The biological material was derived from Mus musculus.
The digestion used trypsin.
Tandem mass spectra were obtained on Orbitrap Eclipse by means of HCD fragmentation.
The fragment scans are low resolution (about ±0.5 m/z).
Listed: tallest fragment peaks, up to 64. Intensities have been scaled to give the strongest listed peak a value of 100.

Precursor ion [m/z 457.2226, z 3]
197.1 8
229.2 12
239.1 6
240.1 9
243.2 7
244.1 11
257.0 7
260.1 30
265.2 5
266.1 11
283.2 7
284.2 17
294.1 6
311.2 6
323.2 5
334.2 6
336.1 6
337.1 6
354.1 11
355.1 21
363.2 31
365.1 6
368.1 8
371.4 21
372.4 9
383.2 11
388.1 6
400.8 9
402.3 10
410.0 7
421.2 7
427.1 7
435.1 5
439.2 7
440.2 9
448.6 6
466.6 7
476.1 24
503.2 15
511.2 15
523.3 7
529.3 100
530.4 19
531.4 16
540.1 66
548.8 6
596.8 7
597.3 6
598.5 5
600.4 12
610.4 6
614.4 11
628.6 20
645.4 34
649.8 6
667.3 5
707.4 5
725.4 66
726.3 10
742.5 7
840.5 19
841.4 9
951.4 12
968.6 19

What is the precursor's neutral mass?
Multiplying (m/z − 1.00728) by 3 gives a neutral mass of 1368.646 Da.

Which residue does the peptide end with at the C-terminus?
Lysine, K.

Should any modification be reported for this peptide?
No modification to report.

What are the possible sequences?
AAMQQDPVASSHK, 0.99

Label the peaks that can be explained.
* 284.2 = y2
* 323.2 = b6 2+
* 363.2 = y7 2+
* 371.4 = y3
* 402.3 = b4
* 529.3 = y5
* 548.8 = y10 2+
* 610.4 = y6-H2O
* 614.4 = y11 2+
* 645.4 = b6
* 725.4 = y7
* 726.3 = y7 M+1
* 742.5 = b7
* 840.5 = y8
* 841.4 = y8 M+1
* 968.6 = y9